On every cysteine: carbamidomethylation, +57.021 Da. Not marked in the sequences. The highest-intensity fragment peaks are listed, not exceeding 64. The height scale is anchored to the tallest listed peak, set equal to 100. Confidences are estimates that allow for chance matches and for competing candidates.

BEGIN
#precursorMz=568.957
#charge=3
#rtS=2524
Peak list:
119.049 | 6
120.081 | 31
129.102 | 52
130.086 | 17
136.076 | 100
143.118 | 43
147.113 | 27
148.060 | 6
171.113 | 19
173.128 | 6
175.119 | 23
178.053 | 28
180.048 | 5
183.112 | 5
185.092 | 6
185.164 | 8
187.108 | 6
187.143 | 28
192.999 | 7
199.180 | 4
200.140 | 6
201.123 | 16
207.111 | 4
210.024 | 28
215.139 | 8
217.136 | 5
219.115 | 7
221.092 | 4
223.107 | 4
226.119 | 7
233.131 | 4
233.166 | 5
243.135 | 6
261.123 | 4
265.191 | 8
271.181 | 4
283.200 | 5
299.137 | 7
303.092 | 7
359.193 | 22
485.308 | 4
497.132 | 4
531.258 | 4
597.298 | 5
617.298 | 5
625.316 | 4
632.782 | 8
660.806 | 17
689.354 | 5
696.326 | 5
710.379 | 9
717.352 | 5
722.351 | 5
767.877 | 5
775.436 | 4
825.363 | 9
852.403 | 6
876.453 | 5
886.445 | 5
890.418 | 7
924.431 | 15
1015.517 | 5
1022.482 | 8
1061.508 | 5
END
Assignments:
y1: 147.113
y5: 696.326
y6: 825.363
y7: 924.431
y8: 1061.508
y8^2: 531.258
y10^2: 617.298
y11^2: 660.806
y12^2: 717.352
y13^2: 767.877
b2: 171.113
y1-18: 129.102
y1-17: 130.086
a2: 143.118
imm(Y): 136.076
Rank 1: GITISTAHVEYQT(+27.99)EK (confidence 0.80) or anything else (confidence 0.20)
Observed mass: 1703.849 Da

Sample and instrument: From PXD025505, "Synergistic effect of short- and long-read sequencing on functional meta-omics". Sample conditions: organism: human gut metagenome; material: feces; clinical group: healthy; extract: protein fraction from sequential DNA/RNA/protein extraction, in-gel tryptic digest. Proteins were subjected to digestion with trypsin. MS instrument: Q Exactive HF.